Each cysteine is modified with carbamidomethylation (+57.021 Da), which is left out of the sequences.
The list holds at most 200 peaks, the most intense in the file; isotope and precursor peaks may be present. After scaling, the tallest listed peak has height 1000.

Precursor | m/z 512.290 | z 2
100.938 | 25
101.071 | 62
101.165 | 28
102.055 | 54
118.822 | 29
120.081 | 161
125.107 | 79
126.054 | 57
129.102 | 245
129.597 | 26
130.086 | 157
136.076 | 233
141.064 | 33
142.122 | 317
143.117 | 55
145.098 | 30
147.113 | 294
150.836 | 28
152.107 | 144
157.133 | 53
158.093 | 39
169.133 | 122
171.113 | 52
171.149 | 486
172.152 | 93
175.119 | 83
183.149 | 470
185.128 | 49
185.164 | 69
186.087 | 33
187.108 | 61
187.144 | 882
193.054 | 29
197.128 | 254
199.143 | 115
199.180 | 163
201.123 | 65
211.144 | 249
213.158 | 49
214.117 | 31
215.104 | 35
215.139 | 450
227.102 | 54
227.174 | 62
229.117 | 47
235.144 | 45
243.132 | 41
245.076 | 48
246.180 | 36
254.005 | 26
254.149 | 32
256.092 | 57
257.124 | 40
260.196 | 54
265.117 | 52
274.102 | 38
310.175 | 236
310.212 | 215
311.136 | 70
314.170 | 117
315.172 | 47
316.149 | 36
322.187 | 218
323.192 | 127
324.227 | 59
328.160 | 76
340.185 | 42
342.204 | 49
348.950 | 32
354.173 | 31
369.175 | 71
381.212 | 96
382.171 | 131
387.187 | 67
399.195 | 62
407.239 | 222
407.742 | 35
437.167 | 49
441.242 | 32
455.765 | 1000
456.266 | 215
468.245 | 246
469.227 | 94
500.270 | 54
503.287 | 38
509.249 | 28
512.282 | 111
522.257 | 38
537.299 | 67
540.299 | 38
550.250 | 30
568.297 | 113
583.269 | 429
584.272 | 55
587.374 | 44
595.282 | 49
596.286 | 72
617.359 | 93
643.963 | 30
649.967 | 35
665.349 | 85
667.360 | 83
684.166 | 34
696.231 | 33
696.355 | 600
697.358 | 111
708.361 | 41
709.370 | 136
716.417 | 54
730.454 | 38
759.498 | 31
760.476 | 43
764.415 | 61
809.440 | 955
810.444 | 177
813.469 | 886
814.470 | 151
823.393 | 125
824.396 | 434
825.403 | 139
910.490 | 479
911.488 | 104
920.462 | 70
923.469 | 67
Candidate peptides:
- LTLLDSAYK | 99%
Modified residues: none
Monoisotopic mass: 1022.5648 Da
Matched intensity: 40%
Backbone bonds with an ion: 8 of 8
From protein: FPL domain-containing protein (Mp_3g05320, A0AAF6AXN0)
Protein positions: 596-604
Neutral mass: 1022.565 Da
Assigned peaks: 129.10 y1-H2O; 130.09 y1-NH3; 136.08 Imm-Y; 147.11 y1; 187.14 a2; 197.13 b2-H2O; 215.14 b2; 256.09 internal DSA-H2O; 274.10 internal DSA; 310.18 y2; 310.21 b3-H2O; 316.15 internal LDS; 342.20 internal LLD; 381.21 y3; 387.19 internal LDSA; 437.17 internal DSAY; 468.25 y4; 503.29 precursor-H2O++; 583.27 y5; 584.27 y5 13C; 696.36 y6; 697.36 y6 13C; 809.44 y7; 810.44 y7 13C; 910.49 y8; 911.49 y8 13C

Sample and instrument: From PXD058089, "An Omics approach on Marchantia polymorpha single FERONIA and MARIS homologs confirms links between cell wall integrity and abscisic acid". Material from Marchantia polymorpha was analysed. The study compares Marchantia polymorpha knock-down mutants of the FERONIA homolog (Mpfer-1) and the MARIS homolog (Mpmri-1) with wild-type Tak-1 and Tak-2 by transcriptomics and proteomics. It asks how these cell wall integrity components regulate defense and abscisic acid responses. Sample conditions: run type: fraction series; material: thallus with rhizoids; pooled conditions: Tak-1, Tak-2, Mpfer-1, Mpmri-1; extract: strong cation exchange fractionation; fraction: SCX fraction 5. The protease used was trypsin. MS/MS on Q Exactive Plus, fragmentation by HCD.